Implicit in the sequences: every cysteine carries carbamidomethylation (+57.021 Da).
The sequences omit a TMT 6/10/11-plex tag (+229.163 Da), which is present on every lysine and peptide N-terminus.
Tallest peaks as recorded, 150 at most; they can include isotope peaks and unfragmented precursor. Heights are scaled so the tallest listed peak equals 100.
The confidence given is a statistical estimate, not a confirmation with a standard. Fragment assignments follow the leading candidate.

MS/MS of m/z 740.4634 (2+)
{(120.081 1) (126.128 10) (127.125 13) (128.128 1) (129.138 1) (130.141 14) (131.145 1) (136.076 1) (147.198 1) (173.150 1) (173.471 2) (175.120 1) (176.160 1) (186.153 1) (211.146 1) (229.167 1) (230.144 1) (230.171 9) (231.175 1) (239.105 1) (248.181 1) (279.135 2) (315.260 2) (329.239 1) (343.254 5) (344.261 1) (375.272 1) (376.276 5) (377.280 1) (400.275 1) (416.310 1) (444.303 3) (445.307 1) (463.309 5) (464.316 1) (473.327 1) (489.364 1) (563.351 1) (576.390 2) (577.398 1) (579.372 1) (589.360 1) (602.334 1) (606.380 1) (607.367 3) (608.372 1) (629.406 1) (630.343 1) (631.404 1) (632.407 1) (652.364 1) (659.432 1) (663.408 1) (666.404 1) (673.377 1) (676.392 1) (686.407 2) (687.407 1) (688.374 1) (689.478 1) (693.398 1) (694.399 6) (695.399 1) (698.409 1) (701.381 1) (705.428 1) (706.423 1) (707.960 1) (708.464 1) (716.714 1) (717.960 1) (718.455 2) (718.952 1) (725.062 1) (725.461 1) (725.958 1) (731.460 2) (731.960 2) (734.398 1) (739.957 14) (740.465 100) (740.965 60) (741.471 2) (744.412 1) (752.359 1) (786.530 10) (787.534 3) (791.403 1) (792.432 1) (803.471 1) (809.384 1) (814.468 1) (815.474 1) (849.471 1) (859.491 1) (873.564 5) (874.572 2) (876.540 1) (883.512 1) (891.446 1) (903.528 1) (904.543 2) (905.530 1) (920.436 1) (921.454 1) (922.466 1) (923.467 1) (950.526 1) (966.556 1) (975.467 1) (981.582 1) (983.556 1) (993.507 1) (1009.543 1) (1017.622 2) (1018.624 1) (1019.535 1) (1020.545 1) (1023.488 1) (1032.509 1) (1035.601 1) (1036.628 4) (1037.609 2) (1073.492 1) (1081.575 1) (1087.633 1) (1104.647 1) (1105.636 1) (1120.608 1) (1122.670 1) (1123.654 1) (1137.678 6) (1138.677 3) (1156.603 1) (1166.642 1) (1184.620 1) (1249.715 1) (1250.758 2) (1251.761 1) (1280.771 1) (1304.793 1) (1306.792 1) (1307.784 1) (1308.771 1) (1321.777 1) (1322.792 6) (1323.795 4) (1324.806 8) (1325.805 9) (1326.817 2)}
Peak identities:
376.276	y1
463.309	y2
576.390	y3
689.478	y4
786.530	y5
873.564	y6
1036.628	y7
1137.678	y8
343.254	b1
444.303	b2
607.367	b3
694.399	b4
904.543	b6
1017.622	b7
1104.647	b8
589.360	b3-H2O
676.392	b4-H2O
315.260	a1
416.310	a2
579.372	a3
666.404	a4
876.540	a6
731.460	prec-H2O 2+
740.465	prec 2+
211.146	internal-PL
136.076	Imm-Y
230.171	tag ion
126.128	reporter ion
127.125	reporter ion
128.128	reporter ion
129.138	reporter ion
130.141	reporter ion
131.145	reporter ion
231.175	tag ion isotope
344.261	b1 isotope
377.280	y1 isotope
445.307	b2 isotope
464.316	y2 isotope
577.398	y3 isotope
608.372	b3 isotope
695.399	b4 isotope
731.960	prec-H2O 2+ isotope
740.965	prec 2+ isotope
741.471	prec 2+ 2nd isotope
787.534	y5 isotope
874.572	y6 isotope
1018.624	b7 isotope
1138.677	y8 isotope
Candidate peptides:
* LTYSPLLSK (0.99)
PTMs: only the fixed ones; Calculated mass: 1478.9114 Da; Error: +0.6 ppm; From protein: Chitinase (CHLRE_01g002787v5, A0A2K3E4S5)

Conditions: In terms of species, the sample is from Chlamydomonas reinhardtii. Proteolytic enzyme: trypsin. Instrument: Orbitrap Fusion; fragmentation: HCD.